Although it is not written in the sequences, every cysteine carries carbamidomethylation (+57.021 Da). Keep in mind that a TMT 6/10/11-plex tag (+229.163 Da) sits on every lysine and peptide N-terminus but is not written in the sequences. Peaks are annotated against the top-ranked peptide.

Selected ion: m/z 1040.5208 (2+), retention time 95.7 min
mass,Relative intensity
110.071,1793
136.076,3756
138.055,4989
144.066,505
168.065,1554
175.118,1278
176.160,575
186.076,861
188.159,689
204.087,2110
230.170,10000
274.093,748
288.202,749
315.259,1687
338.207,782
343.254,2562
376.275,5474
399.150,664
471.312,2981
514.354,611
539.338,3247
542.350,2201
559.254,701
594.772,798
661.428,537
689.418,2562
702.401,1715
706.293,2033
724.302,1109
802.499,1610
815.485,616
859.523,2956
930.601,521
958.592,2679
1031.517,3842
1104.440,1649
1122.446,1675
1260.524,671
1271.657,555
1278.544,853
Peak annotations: none made
Proposed peptides: no reliable match
Precursor neutral mass: 2079.027 Da

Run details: The material is from Canis lupus familiaris. Cerebrospinal fluid proteomes of healthy dogs, dogs with idiopathic epilepsy with or without antiepileptic medication, and dogs with seizures due to structural brain abnormalities were compared. Individual samples were TMT-labelled and multiplexed with a pooled internal standard. Experimental condition: material: cerebrospinal fluid. The protease here was trypsin. MS/MS acquired on Q Exactive Plus.